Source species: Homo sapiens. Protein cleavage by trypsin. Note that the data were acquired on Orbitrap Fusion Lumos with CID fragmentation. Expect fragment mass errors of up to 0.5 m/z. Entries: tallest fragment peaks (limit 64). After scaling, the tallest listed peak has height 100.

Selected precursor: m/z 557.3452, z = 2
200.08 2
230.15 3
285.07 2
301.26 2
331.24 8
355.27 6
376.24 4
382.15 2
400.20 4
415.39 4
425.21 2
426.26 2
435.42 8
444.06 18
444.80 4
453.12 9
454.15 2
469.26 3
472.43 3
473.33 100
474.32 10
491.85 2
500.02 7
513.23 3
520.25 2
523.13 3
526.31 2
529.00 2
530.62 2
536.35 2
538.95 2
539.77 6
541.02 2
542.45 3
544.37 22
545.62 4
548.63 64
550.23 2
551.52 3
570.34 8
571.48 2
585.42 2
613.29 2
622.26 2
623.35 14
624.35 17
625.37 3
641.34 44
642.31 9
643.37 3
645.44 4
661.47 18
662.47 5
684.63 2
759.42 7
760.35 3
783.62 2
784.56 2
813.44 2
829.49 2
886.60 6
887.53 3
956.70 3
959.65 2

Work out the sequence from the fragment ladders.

Precursor m/z = 557.3452, charge = 2+, neutral mass = 1112.676 Da.

y ladder, starting at 19.018 for water plus a proton, read from the C-terminus:
y1 376.24: +357.22 = K(+229.16)
y2 473.33: +97.09 = P
y3 544.37: +71.04 = A
y4 645.44: +101.07 = T
y5 759.42: +113.98 = N
Gap between the last y ion and the whole peptide (MH+): 354.26 = a stretch of undetermined residues

b series, reading in from the N-terminus, initial value a proton (1.007):
b 355.27: +354.26 = a stretch of undetermined residues
b 469.26: +113.99 = N
b 570.34: +101.08 = T
b 641.34: +71.00 = A
The whole peptide (MH+ - H2O) lies 454.33 above the last b ion, matching a gap that could be K(+229.16) + P

These steps get as far as {354.26}NTAPK[TMT6plex], leaving the gaps open.

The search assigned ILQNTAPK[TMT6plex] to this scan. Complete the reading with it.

354.26 Da is ILQ, whose residues add up to 354.227.
The whole peptide comes to 1112.676 Da, against 1112.676 measured.

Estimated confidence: very high, 99%
What each peak is: b3 = 355.27; y1 = 376.24; b4 = 469.26; y2 = 473.33; y2 iso1 = 474.32; y3-H2O = 526.31; y3 = 544.37; prec-H2O^2 = 548.63; b5 = 570.34; b5 iso1 = 571.48; b6-H2O = 623.35; b6-NH3 = 624.35; b6-NH3 iso1 = 625.37; b6 = 641.34; b6 iso1 = 642.31; y4 = 645.44; y5 = 759.42; y5 iso1 = 760.35